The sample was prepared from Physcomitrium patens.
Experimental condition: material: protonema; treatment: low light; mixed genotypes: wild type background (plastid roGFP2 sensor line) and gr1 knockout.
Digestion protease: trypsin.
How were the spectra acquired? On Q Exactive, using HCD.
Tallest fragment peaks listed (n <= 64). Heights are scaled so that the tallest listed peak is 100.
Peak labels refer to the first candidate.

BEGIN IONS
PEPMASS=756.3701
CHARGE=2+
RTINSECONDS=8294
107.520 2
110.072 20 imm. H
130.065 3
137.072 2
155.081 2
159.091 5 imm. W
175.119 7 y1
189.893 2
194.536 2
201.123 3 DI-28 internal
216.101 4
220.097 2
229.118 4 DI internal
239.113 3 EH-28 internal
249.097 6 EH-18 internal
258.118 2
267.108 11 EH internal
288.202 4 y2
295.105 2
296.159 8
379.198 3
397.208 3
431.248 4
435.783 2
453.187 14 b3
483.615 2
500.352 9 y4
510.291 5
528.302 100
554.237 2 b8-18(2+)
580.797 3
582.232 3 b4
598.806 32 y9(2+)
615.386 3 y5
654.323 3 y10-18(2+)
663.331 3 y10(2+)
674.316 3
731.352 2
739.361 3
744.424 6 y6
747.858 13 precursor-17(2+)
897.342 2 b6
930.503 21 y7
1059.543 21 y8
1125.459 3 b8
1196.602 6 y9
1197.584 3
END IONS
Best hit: WEHEWEDIVIR
ID confidence: almost certain
Alternative assignments: nothing close
Modified residues: none; Precursor error: +3.4 ppm; Bonds covered: 10 of 10; Precursor neutral mass: 1510.726 Da; Order not shown by the fragments: none